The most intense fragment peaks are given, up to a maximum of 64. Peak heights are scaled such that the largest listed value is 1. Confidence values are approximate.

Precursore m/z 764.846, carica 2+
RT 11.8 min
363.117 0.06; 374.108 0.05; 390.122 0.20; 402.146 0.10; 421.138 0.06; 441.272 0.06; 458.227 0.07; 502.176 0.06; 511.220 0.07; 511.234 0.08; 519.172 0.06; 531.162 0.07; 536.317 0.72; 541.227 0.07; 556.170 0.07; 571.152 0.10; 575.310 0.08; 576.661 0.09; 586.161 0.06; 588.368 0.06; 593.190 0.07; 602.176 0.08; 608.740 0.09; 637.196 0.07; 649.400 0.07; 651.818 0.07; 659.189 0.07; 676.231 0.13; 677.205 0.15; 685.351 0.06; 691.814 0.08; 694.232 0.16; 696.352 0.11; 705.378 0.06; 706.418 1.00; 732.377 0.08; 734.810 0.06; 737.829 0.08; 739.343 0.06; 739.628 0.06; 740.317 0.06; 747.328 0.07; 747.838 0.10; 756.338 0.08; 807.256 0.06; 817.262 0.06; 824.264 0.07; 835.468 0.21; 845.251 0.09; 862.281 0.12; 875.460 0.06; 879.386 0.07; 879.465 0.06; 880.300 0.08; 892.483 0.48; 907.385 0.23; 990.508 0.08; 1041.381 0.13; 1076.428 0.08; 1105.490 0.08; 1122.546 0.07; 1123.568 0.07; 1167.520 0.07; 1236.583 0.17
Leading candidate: EYDDNGEGITIFR
Confidence: 99%
Mods: none
Chemical formula: C66H97N17O25
Calculated monoisotopic mass: 1527.6842 Da
Share of listed intensity explained: 51%
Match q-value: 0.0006
Source protein: Protein disulfide-isomerase A3 (Pdia3, P27773)
Protein positions: 195-207
Species: Mus musculus
Annotation:
363.117 0.06 = unknown; 374.108 0.05 = unknown; 390.122 0.20 = b3-H2O; 402.146 0.10 = unknown; 421.138 0.06 = unknown; 441.272 0.06 = unknown; 458.227 0.07 = unknown; 502.176 0.06 = unknown; 511.220 0.07 = unknown; 511.234 0.08 = unknown; 519.172 0.06 = unknown; 531.162 0.07 = unknown; 536.317 0.72 = y4; 541.227 0.07 = unknown; 556.170 0.07 = unknown; 571.152 0.10 = unknown; 575.310 0.08 = unknown; 576.661 0.09 = unknown; 586.161 0.06 = unknown; 588.368 0.06 = unknown; 593.190 0.07 = unknown; 602.176 0.08 = unknown; 608.740 0.09 = unknown; 637.196 0.07 = unknown; 649.400 0.07 = y5; 651.818 0.07 = unknown; 659.189 0.07 = unknown; 676.231 0.13 = b6-H2O; 677.205 0.15 = b6-NH3; 685.351 0.06 = unknown; 691.814 0.08 = y12-NH3^2+; 694.232 0.16 = b6; 696.352 0.11 = unknown; 705.378 0.06 = unknown; 706.418 1.00 = y6; 732.377 0.08 = unknown; 734.810 0.06 = unknown; 737.829 0.08 = unknown; 739.343 0.06 = unknown; 739.628 0.06 = unknown; 740.317 0.06 = unknown; 747.328 0.07 = unknown; 747.838 0.10 = unknown; 756.338 0.08 = precursor-NH3^2+; 807.256 0.06 = unknown; 817.262 0.06 = unknown; 824.264 0.07 = unknown; 835.468 0.21 = y7; 845.251 0.09 = unknown; 862.281 0.12 = b8-H2O; 875.460 0.06 = y8-NH3; 879.386 0.07 = unknown; 879.465 0.06 = unknown; 880.300 0.08 = b8; 892.483 0.48 = y8; 907.385 0.23 = unknown; 990.508 0.08 = unknown; 1041.381 0.13 = unknown; 1076.428 0.08 = b10-H2O; 1105.490 0.08 = unknown; 1122.546 0.07 = unknown; 1123.568 0.07 = unknown; 1167.520 0.07 = unknown; 1236.583 0.17 = y11

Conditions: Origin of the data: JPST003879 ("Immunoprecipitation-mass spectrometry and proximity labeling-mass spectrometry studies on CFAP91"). The sample analysed here came from Mus musculus. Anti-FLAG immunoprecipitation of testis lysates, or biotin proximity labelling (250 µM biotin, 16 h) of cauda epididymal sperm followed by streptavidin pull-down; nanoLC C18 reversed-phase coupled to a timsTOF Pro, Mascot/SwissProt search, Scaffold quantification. The sample: method: nanoLC-MS/MS, timsTOF Pro. Proteins were subjected to digestion with trypsin.